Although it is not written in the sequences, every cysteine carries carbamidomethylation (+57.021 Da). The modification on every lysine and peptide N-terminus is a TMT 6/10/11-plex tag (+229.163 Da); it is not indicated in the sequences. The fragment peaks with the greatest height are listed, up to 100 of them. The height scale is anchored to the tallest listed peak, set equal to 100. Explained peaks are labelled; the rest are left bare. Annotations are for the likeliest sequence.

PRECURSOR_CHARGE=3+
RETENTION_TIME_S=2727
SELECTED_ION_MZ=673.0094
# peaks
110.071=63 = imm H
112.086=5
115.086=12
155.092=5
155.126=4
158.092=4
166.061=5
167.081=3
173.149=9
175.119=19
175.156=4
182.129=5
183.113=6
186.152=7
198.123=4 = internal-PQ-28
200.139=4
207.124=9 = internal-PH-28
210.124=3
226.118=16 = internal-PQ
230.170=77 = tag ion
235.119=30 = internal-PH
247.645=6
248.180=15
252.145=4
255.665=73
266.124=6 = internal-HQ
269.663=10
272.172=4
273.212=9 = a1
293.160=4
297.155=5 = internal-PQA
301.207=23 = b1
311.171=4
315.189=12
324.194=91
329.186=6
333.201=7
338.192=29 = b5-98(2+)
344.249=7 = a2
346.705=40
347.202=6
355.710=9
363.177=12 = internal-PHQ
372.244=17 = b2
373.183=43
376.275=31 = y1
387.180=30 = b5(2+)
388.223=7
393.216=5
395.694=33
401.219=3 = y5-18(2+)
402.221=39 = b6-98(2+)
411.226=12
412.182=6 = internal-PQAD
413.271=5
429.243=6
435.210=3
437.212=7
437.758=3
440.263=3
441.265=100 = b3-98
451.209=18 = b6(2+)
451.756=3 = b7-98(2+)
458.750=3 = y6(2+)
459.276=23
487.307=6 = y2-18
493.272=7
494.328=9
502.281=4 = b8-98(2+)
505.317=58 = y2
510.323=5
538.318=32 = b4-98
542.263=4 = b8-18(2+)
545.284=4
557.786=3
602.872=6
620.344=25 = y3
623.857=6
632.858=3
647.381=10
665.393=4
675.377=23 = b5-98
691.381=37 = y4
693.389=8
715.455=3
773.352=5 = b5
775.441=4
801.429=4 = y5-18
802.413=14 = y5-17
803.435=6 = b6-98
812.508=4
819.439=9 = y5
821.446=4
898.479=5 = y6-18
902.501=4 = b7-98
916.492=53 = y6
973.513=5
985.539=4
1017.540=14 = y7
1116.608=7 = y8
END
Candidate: AAS(ph)PHQVTPQADEK
Conf.: 99%
Modified residues: phosphorylation on S3
Theoretical neutral mass: 2016.0083 Da
Error: -1.0 ppm
Intensity explained: 58%
Bond coverage: 11 of 13
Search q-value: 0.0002
Source protein: Histone-lysine N-methyltransferase, H3 lysine-36 specific (NSD1, Q96L73)
Position in protein: 2469-2482
Measured neutral mass: 2016.006 Da
Order taken from the database: S3-H5

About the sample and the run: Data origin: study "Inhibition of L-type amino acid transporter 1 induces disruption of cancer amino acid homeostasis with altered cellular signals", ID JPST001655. The sample originates from Homo sapiens. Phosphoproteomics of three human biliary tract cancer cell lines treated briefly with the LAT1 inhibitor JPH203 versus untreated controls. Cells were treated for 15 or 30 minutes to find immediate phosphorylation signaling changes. Conditions of this sample: material: biliary tract cancer cells; strain: KKU-100; time: 15 min; extract: Fe(III)-IMAC phosphopeptide enrichment. The peptides result from digestion with trypsin. What were the spectra measured on? Q Exactive.